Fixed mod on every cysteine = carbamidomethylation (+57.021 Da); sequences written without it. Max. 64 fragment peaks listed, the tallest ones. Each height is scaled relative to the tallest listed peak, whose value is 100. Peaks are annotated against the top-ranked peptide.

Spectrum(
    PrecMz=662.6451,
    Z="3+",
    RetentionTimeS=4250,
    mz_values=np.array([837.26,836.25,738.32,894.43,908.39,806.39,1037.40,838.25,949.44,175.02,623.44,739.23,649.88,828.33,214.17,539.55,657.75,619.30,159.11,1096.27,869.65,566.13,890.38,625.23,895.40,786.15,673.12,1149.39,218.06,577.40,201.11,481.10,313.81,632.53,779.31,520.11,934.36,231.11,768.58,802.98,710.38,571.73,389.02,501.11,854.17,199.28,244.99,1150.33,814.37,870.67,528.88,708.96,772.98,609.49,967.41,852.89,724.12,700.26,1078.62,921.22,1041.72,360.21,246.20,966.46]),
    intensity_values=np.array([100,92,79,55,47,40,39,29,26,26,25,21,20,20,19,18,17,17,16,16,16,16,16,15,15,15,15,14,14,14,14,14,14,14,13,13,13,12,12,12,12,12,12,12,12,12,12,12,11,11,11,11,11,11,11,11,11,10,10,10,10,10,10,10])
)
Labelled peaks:
175.02: y1
389.02: y3 or b3-18
539.55: b10^2+
738.32: y6
739.23: y6 isotope
779.31: b7
836.25: b8
837.26: y7
838.25: y7 isotope
890.38: y8-18
908.39: y8
949.44: b9
1037.40: y9
1149.39: b11
1150.33: b11 isotope
Top hit: SRYAGDEGIEAVDSFVDR (confidence 0.99)
Modifications: none
Molecular formula: C84H128N24O32
Monoisotopic mass: 1984.9126 Da
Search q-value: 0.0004
From protein: Threonine--tRNA ligase (thrS, D6GSX3)
Position in protein: 618-635
Stretches of unproven order: S1-E7, D13-D17

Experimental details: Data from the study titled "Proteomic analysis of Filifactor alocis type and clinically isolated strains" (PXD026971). The sample comes from Filifactor alocis. Recorded for this sample: material: cells; medium: fastidious anaerobe agar; time: 3 days; extract: tryptic digest (PreOmics iST). The digest was prepared with trypsin. The mass spectrometer used was Orbitrap Fusion, with HCD as the fragmentation method. MS2 resolution: low (0.5 m/z tolerance).